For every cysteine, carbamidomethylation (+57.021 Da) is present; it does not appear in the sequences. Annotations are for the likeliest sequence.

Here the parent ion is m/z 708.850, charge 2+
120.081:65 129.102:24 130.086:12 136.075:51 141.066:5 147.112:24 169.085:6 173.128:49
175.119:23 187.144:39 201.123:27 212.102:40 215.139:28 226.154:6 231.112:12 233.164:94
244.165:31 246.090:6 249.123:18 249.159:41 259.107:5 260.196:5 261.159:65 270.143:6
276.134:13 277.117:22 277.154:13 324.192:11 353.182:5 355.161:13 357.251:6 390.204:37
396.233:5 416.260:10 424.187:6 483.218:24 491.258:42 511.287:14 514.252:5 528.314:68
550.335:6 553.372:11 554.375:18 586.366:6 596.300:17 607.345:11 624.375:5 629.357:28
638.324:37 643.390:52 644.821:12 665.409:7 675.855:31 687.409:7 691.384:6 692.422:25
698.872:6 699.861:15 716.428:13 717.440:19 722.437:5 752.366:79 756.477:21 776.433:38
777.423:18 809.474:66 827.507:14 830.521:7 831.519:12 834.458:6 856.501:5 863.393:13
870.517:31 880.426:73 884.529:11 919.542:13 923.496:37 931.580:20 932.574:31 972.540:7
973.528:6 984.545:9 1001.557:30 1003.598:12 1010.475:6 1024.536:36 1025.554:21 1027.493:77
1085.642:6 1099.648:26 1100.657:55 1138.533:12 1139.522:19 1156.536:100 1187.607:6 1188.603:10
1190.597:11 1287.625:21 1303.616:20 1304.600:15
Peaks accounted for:
F immonium 120.081
y1 175.119
a2 233.164
b2 261.159
b3 390.204
internal-FQ(+0.98)F 424.187
y4 491.258
y8^2 514.252
y5 638.324
y6 752.366
y7-NH3 863.393
y7 880.426
b8-NH3 1010.475
b8 1027.493
y9-H2O 1138.533
y9-NH3 1139.522
y9 1156.536
y10 1303.616
Candidates, best first:
1. IFQ(+0.98)FQNFTNTR (confidence 0.99)
Theoretical neutral mass: 1415.6834 Da; Explained intensity: 33%; Backbone bonds with an ion: 9 of 10; Protein's organism: Homo sapiens; Stretches of unproven order: N9-T10

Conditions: The biological source of the sample is Homo sapiens. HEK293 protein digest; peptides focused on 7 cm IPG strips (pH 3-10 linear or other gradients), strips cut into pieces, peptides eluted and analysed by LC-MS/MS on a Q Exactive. Experimental condition: run type: fraction series; strain: HEK293; material: cells; fraction: 19. enzyme=trypsin. The fragments were produced by HCD.